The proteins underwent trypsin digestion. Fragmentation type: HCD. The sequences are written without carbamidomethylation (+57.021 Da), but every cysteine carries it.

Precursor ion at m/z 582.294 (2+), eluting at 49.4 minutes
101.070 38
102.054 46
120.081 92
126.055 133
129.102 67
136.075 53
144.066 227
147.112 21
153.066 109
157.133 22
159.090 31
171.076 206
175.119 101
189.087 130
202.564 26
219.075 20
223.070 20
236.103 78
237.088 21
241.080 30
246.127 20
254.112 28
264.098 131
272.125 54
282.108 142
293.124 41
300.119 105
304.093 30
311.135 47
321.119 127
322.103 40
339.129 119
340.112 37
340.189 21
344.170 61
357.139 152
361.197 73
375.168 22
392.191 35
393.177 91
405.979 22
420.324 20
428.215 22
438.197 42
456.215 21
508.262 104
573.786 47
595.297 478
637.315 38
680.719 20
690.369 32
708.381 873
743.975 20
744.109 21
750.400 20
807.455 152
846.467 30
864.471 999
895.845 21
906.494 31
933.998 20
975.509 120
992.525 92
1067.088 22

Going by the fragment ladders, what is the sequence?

With m/z 582.294 and charge 2+, the precursor has a neutral mass of 1162.573 Da.

The y ladder begins at 19.018 (water plus a proton) and is read from the C-terminus:
y1 175.119: +156.101 = R
y2 361.197: +186.078 = W
y3 508.262: +147.065 = F
y4 595.297: +87.035 = S
y5 708.381: +113.084 = L/I
y6 807.455: +99.074 = V
y7 864.471: +57.016 = G
y8 992.525: +128.054 = Q
Last y ion to whole peptide (MH+): 171.06 = perhaps G + N (order unknown)

In the b series, reading runs from the N-terminus and begins at a proton (1.007):
b 300.119: +299.112 = a gap that this step does not resolve
b 357.139: +57.020 = G
b 456.215: +99.076 = V

The steps fix {171.06}QGVLSFWR, where a mass stands for residues that they leave open. Any L could be I.

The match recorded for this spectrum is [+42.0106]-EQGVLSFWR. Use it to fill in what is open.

The gap of 171.06 is [+42.0106]-E, calculated 171.053.
The whole peptide comes to 1162.577 Da, against 1162.573 measured.

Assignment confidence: very high
Fragment matches: imm. Q at 101.070, imm. E at 102.054, imm. F at 120.081, a1+ at 144.066, imm. W at 159.090, y1+ at 175.119, a2+ at 272.125, b2-H2O+ at 282.108, b2+ at 300.119, b3-H2O+ at 339.129, b3-NH3+ at 340.112, y2-NH3+ at 344.170, b3+ at 357.139, y2+ at 361.197, a4+ at 428.215, b4-H2O+ at 438.197, b4+ at 456.215, y3+ at 508.262, prec-NH3++ at 573.786, y4+ at 595.297, y5-H2O+ at 690.369, y5+ at 708.381, y6+ at 807.455, y7-H2O+ at 846.467, y7+ at 864.471, y8-NH3+ at 975.509, y8+ at 992.525